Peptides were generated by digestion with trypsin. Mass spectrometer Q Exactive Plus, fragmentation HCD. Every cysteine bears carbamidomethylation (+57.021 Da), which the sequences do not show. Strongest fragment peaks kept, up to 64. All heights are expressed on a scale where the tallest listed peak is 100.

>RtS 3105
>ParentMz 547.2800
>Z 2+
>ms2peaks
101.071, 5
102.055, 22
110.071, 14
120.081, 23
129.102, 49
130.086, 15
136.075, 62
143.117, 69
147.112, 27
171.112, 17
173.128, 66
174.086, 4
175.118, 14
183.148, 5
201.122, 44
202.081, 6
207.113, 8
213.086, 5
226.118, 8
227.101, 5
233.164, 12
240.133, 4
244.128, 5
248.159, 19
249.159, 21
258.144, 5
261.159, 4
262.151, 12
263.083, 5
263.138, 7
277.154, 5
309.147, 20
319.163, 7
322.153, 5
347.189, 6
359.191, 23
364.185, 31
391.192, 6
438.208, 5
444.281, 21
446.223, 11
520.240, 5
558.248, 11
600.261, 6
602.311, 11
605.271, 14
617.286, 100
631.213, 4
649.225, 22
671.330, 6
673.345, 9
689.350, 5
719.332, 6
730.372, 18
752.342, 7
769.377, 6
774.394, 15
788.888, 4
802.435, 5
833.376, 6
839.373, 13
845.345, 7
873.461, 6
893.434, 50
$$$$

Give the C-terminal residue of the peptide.
R (arginine).

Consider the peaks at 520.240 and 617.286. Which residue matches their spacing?
Gap of 97.046 observed, consistent with residue mass 97.053 for proline (P).

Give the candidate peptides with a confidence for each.
SIYIPEESR
Certainty: 99%
Other possibilities: none close

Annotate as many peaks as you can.
102.055  imm E
136.075  imm Y
173.128  a2
175.118  y1
201.122  b2
227.101  internal PE
249.159  internal IY-28
262.151  y2
277.154  internal IY
309.147  y5(2+)
364.185  b3
391.192  y3
520.240  y4
600.261  y5-17
617.286  y5
730.372  y6
893.434  y7
Probably co-isolated: NKDAELESFEEAEK [z=3] - y1 147.112, y3 347.189, b5 558.248, b6 671.330, y6 752.342, y7 839.373